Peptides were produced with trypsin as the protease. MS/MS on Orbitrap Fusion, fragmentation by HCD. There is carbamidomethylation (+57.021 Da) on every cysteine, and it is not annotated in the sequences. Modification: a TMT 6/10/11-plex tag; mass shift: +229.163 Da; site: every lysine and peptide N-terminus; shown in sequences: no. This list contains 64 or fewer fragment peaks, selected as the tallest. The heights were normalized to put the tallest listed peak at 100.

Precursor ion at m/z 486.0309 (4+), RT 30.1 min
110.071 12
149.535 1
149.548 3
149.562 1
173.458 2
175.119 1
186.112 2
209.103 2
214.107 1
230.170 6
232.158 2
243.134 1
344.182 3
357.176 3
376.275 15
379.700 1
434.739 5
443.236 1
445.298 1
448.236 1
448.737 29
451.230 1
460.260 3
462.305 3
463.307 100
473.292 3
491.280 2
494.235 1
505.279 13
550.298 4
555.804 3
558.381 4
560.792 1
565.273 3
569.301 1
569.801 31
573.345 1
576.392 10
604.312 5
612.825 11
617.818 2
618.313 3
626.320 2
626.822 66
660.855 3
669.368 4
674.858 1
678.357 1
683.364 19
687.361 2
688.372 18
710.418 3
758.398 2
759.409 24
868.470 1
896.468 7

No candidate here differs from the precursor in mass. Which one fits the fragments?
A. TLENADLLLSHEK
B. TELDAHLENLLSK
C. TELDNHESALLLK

Answer B: TELDAHLENLLSK. Matches (b and y ions) = 2 for A, 14 for B and 4 for C.

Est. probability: 0.99
Assignments: H immonium at 110.071, int(AH) at 209.103, cleaved tag at 230.170, y2^2 at 232.158, int(EL) at 243.134, int(LEN) at 357.176, y1 at 376.275, y2-H2O at 445.298, b6^2 at 448.737, int(AHLE) at 451.230, b2 at 460.260, y2 at 463.307, int(HLEN) at 494.235, b7^2 at 505.279, y3-H2O at 558.381, b8-H2O^2 at 560.792, b8^2 at 569.801, b3 at 573.345, y3 at 576.392, b9-H2O^2 at 617.818, b9-NH3^2 at 618.313, b9^2 at 626.822, b10-NH3^2 at 674.858, b10^2 at 683.364, b4 at 688.372, b5 at 759.409, a6 at 868.470, b6 at 896.468